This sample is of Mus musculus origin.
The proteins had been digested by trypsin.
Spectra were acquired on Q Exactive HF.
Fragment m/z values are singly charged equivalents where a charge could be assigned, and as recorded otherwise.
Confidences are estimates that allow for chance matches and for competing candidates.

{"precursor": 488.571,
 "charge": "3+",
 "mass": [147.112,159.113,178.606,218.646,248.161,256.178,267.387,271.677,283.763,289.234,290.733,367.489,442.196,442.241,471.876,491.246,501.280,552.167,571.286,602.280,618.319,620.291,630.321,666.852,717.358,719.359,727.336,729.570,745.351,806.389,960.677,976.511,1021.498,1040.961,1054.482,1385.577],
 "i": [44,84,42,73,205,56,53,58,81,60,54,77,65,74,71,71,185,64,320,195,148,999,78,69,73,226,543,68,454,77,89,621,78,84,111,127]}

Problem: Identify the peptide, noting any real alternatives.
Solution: VREGESSVENETK
ID confidence: 0.99
Alternatives: none found

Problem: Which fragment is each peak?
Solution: 147.112: y1; 248.161: y2; 256.178: b2; 442.241: b4; 491.246: y4; 571.286: b5; 602.280: y5-H2O; 620.291: y5; 717.358: a7; 719.359: y6; 727.336: b7-H2O; 745.351: b7; 806.389: y7

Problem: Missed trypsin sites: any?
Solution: missed=1; after R2.